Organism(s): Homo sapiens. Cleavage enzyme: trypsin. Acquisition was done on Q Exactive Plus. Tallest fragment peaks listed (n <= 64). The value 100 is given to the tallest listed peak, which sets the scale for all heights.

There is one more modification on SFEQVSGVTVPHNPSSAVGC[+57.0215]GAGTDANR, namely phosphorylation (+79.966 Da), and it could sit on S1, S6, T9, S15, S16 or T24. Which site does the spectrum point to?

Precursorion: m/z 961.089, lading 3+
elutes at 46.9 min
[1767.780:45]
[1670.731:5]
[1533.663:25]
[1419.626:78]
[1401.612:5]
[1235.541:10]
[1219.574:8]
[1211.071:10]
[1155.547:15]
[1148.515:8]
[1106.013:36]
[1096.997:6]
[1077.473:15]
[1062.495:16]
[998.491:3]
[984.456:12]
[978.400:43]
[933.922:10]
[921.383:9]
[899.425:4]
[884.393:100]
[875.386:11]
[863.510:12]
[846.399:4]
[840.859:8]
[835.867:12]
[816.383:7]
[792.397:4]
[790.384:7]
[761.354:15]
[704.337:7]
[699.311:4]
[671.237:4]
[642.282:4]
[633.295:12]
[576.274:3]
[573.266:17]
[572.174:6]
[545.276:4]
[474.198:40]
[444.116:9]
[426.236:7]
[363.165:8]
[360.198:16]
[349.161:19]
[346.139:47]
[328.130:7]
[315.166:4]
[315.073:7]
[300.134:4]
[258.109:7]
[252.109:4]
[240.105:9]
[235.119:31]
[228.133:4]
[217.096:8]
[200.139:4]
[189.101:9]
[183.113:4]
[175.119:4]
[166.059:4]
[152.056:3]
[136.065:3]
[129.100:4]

The modification is placed on S1, which gives S[+79.9663]FEQVSGVTVPHNPSSAVGC[+57.0215]GAGTDANR. Looking at b3 at 444.116, y23++ at 1106.013 and y24++ at 1155.547, the match is with S1, not with S6. Checked against y22++ at 1062.495, y23++ at 1106.013 and y24++ at 1155.547: S1 fits, no fit for T9. Compatible with y18++ at 884.393, y15 at 1419.626 and y18 at 1767.780: S1. Not compatible: S15.

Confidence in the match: 99%
Peak annotations: 175.119: y1, 200.139: internal QV-CO, 217.096: b2-H3PO4, 228.133: internal QV, 235.119: internal PH, 252.109: internal HN, 258.109: internal EQ, 315.073: b2, 315.166: internal QVS, 346.139: b3-H3PO4, 349.161: internal PHN, 360.198: y3, 444.116: b3, 474.198: b4-H3PO4, 572.174: b4, 573.266: b5-H3PO4, 576.274: y5, 633.295: y6, 671.237: b5, 704.337: y7, 761.354: y8, 816.383: b8-H3PO4, 835.867: y17++, 875.386: y18-H2O++, 884.393: y18++, 921.383: y9, 933.922: y19++, 978.400: y10, 984.456: y20++, 1062.495: y22++, 1077.473: y11, 1096.997: y23-H2O++, 1106.013: y23++, 1148.515: y12, 1155.547: y24++, 1211.071: y25-NH3++, 1219.574: y25++, 1235.541: y13, 1401.612: y15-H2O, 1419.626: y15, 1533.663: y16, 1670.731: y17, 1767.780: y18